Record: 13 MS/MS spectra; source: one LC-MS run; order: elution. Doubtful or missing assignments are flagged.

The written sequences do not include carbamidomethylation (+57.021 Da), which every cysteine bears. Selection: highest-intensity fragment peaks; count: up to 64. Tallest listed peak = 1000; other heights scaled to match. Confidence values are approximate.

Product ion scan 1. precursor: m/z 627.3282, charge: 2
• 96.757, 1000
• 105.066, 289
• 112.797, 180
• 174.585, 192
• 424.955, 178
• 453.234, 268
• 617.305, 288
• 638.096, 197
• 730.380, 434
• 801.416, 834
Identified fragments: b4 453.234, y5 617.305, y6 730.380, y7 801.416
Interpretation: [-17.0265]-QVEIALQENAR, fairly high

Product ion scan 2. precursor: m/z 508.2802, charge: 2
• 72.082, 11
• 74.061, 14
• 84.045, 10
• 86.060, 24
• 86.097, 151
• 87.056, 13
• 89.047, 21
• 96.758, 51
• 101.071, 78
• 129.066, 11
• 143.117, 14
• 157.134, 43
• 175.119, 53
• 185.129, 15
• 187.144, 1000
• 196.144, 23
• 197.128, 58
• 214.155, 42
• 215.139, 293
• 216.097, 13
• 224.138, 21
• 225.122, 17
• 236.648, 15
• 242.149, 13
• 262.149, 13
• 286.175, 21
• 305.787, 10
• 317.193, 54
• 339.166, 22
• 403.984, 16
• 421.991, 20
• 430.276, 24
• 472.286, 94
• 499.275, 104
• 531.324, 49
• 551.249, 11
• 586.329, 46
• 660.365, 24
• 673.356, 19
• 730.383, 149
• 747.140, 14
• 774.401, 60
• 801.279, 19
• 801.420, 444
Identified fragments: a1 74.061, L/I immonium 86.097, N immonium 87.056, internal-AG-CO 101.071, internal-AG 129.066, internal-LA-CO 157.134, y1 175.119, internal-LA 185.129, a2 187.144, b2-H2O 197.128, b2 215.139, internal-AGS 216.097, internal-LAG 242.149, y2 262.149, b3 286.175, y4 472.286, p-H2O(2+) 499.275, y5 586.329, y6 673.356, y7 730.383, y8 801.420
Interpretation: TLAGSNPISR, high

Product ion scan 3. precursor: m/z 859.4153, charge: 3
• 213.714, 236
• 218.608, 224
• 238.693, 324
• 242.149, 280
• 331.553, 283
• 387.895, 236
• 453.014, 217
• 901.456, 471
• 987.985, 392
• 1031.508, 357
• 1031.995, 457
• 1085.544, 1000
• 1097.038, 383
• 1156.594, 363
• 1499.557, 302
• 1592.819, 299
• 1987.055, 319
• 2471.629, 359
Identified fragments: b3 242.149, y9 901.456, y20(2+) 987.985, y21(2+) 1031.508, y11 1085.544, y12 1156.594
Interpretation: VAAGSESGSQSTETKAPSPSPATAETK, low

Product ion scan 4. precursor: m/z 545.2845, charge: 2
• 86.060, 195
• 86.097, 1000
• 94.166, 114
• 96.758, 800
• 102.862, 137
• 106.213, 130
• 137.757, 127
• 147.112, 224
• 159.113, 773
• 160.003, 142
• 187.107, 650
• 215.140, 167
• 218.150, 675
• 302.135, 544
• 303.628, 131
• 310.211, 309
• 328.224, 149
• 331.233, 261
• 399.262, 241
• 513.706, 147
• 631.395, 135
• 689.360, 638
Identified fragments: y1 147.112, a2 159.113, b2 187.107, b3 302.135, y6 689.360
Interpretation: SVDVPVSCVK, fairly high

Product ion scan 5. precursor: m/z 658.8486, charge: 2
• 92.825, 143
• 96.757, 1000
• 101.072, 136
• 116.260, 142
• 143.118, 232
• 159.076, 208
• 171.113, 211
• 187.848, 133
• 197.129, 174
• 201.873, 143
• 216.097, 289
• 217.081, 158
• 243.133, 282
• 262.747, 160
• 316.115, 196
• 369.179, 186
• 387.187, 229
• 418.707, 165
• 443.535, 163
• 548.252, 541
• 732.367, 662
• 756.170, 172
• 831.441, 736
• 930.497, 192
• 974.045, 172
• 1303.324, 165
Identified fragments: a2 143.118, internal-AS 159.076, b2 171.113, internal-SE 217.081, b4-H2O 369.179, b4 387.187, y5 548.252, y7 732.367, y8 831.441, y9 930.497
Interpretation: VASEVVAISCGPK, fairly high

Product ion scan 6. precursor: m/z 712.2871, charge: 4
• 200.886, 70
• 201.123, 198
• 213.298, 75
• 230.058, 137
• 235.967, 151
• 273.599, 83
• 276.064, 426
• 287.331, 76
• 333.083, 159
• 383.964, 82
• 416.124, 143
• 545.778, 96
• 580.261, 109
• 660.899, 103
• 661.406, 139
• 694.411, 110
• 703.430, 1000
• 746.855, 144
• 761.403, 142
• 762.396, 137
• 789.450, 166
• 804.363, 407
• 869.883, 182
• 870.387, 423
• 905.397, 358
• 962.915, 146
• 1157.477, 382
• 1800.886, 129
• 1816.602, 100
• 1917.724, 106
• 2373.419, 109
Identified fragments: internal-TV 201.123, b2 276.064, b3 333.083, b4-H2O 416.124, y14(3+) 580.261, y12(2+) 746.855, y6 762.396, y13(2+) 804.363, y14(2+) 869.883, y15(2+) 905.397, y19(2+) 1157.477
Interpretation: CDGTVDCDNAMDEDRCGITTRPCK, fairly high

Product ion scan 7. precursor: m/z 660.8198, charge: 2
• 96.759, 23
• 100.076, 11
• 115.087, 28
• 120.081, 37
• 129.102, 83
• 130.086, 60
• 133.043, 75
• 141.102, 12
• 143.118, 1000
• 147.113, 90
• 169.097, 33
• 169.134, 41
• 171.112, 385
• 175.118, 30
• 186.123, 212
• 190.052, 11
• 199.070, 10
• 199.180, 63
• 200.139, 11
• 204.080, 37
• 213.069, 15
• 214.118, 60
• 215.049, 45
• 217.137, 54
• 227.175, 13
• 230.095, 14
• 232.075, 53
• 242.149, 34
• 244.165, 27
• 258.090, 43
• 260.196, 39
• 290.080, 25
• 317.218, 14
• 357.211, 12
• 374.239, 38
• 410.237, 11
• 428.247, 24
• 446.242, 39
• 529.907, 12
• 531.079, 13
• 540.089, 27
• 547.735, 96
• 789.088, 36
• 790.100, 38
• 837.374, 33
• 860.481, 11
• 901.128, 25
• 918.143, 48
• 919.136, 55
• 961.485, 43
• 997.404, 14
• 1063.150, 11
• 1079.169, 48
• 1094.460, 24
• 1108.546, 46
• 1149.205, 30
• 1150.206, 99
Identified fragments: F immonium 120.081, y1-H2O 129.102, y1-NH3 130.086, C(cam) immonium 133.043, y1 147.113, a2 199.180, b2 227.175, y4 446.242, y9(2+) 547.735, y7 837.374, y8 997.404, y9 1094.460
Interpretation: ILPCFDEPAMK, fairly high

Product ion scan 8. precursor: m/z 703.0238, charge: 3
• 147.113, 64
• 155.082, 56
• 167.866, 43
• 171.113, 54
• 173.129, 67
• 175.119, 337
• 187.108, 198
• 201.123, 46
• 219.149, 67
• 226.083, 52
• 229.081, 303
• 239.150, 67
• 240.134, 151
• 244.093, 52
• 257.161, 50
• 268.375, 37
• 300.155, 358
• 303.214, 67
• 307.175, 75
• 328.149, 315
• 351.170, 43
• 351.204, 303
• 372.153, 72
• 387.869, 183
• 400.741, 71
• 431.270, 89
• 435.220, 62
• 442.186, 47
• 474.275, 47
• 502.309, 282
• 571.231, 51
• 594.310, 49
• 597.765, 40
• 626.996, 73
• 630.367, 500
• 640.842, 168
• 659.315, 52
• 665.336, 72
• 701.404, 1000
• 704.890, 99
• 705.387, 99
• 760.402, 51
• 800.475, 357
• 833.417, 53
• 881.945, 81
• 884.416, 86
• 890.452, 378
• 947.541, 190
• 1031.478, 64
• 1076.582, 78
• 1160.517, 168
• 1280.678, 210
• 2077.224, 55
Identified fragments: internal-VA 171.113, y1 175.119, internal-NE-H2O 226.083, b2 229.081, internal-NE 244.093, internal-QK 257.161, a3 300.155, y2 303.214, y5-NH3(2+) 307.175, b3 328.149, y6(2+) 351.204, internal-NEQ 372.153, y7(2+) 400.741, y3 431.270, b4 442.186, y8(2+) 474.275, y4 502.309, b5 571.231, y16(3+) 626.996, y5 630.367, y11(2+) 640.842, y17(3+) 665.336, y6 701.404, y12(2+) 704.890, y12(2+)+i 705.387, y13-NH3(2+) 760.402, y7 800.475, y15-NH3(2+) 881.945, b8 884.416, y15(2+) 890.452, y8 947.541, b9 1031.478, y9 1076.582, b10 1160.517, y11 1280.678
Interpretation: [+42.0106]-ADVNEQKGFEFVAQAQKR, high

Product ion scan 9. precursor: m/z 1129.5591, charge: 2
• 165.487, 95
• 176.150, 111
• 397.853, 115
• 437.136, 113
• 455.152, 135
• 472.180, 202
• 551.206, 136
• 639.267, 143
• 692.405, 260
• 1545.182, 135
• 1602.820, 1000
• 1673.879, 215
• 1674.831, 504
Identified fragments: b4-NH3 455.152, b4 472.180, b6-NH3 639.267, y6 692.405, y14 1602.820, y15 1673.879
Interpretation: NNQDIAPDIINNEDGTFLVR, low

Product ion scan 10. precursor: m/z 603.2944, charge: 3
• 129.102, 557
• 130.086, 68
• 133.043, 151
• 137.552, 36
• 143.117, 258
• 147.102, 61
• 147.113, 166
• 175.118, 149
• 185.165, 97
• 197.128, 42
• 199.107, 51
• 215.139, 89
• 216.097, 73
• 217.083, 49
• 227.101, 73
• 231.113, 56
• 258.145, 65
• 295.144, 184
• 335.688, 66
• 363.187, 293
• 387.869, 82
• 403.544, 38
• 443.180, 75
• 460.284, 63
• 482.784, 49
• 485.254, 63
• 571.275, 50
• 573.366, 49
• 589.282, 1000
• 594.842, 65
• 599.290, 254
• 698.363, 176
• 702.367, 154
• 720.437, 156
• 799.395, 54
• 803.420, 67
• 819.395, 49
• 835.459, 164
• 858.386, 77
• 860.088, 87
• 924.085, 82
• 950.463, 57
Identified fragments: y1-H2O 129.102, y1-NH3 130.086, C(cam) immonium 133.043, y1 147.113, internal-TI-H2O 197.128, internal-PE-CO 199.107, internal-TI 215.139, internal-ES 217.083, internal-PE 227.101, y2-H2O 258.145, y5(2+) 295.144, y3 363.187, internal-PESE 443.180, b4 485.254, y5-H2O 571.275, y5 589.282, b5 599.290, b6 698.363, y6 702.367, y7 803.420, b7 858.386
Interpretation: FSHINVCFTIPESEK, high

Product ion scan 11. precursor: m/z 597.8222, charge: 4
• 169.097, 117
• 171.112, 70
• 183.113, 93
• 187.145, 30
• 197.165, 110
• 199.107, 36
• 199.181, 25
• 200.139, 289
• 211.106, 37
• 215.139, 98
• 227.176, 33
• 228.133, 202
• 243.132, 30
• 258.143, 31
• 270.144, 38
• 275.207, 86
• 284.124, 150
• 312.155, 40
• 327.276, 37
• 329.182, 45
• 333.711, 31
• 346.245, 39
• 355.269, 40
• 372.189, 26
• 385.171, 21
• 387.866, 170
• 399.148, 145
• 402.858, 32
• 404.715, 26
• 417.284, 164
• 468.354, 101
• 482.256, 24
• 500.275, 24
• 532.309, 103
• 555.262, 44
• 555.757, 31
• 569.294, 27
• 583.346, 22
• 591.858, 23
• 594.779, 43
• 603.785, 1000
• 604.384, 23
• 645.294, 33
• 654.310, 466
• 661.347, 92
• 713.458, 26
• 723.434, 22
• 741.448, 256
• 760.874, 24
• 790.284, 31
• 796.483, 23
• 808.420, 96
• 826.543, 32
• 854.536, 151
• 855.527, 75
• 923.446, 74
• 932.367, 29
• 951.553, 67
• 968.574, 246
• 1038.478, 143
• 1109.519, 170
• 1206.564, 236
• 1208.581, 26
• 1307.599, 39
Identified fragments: internal-PA 169.097, internal-GL 171.112, internal-IT-CO 187.145, internal-TP 199.107, internal-IL-CO 199.181, internal-AK 200.139, internal-IT 215.139, internal-IL 227.176, internal-LN 228.133, internal-LE 243.132, y5-NH3(2+) 258.143, y7(3+) 270.144, y2 275.207, internal-PAD 284.124, a3 327.276, internal-NIT 329.182, b6-H2O(2+) 333.711, y3 346.245, b3 355.269, internal-SGLN 372.189, internal-TPAD 385.171, internal-PADD 399.148, y11(3+) 402.858, y7(2+) 404.715, y4 417.284, b4 468.354, y5 532.309, y10(2+) 555.262, b11-NH3(2+) 583.346, b11(2+) 591.858, y11-H2O(2+) 594.779, y11(2+) 603.785, y12-H2O(2+) 645.294, y12(2+) 654.310, y6 661.347, a7 713.458, b7-H2O 723.434, b7 741.448, y7 808.420, a8 826.543, b8 854.536, y8 923.446, b9-NH3 951.553, b9 968.574, y9 1038.478, y10 1109.519, y11 1206.564, y12 1307.599
Interpretation: KILLESGLNITPADDFEDAAKK, high

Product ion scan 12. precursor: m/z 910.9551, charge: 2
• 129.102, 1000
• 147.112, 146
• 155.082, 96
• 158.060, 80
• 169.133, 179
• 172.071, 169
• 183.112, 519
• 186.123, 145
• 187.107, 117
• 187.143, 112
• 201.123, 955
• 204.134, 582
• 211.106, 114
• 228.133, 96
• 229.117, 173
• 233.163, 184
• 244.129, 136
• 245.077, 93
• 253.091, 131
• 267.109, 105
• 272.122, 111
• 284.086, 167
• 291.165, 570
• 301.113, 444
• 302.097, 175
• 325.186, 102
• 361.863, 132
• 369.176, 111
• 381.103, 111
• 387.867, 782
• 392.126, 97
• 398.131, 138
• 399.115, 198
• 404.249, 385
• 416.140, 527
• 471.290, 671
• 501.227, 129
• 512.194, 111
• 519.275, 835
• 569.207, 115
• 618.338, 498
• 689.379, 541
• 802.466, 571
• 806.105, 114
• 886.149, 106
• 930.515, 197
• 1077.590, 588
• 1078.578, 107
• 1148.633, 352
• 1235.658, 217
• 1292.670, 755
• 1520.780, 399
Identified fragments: y1-H2O 129.102, y1 147.112, b2 172.071, internal-LS-H2O 183.112, y2-H2O 186.123, y2-NH3 187.107, internal-LS 201.123, y2 204.134, internal-DL 229.117, internal-ED 245.077, b3-NH3 284.086, y3 291.165, b3 301.113, internal-GED 302.097, b4-H2O 398.131, b4-NH3 399.115, y4 404.249, b4 416.140, b5-NH3 512.194, y5 519.275, y6 618.338, y7 689.379, y8 802.466, y9 930.515, y10 1077.590, y11 1148.633, y12 1235.658, y13 1292.670, y15 1520.780
Interpretation: NGEDLGSAFQLAVDLSGK, high

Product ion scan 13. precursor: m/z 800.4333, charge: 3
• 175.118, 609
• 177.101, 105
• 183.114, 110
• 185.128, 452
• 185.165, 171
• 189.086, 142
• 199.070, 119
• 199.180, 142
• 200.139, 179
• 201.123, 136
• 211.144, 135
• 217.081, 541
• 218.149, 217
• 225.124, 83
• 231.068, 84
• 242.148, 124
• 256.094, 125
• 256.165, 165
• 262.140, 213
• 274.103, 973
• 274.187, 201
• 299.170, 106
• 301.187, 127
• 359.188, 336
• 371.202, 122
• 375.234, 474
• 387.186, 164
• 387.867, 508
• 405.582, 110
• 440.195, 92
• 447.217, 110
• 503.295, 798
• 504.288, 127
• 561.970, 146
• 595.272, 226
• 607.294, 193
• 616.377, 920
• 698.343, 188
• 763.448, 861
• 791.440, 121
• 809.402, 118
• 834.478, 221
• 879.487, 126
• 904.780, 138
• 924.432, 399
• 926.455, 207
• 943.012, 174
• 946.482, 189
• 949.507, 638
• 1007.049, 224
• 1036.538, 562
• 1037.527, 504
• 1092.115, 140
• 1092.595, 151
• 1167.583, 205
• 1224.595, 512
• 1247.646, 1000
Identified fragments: a2 189.086, b2-H2O 199.070, y2-H2O 200.139, y2-NH3 201.123, b2 217.081, y2 218.149, b3-H2O 256.094, b3 274.103, internal-GIQ 299.170, a4 359.188, b4 387.186, y4 447.217, y17(2+) 943.012, y9 946.482, y18(2+) 1007.049
Interpretation: SEGIQQLLQAEKKASELVNDAK, fairly high
Likely interfering peptide: ALAGGGGVDVEFTGMSDAFIQTVR (3+, m/z 800.06): y1 175.118, b2 185.128, b3 256.165, y2 274.187, y3 375.234, y4 503.295, y5 616.377, b9 698.343, y6 763.448, y7 834.478, b11 926.455, y8 949.507, y9 1036.538, y10 1167.583, y11 1224.595

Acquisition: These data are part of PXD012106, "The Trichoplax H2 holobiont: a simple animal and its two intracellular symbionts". The origin of the sample is Trichoplax sp. H2. Enzyme: trypsin. Spectra were recorded on Q Exactive using HCD fragmentation.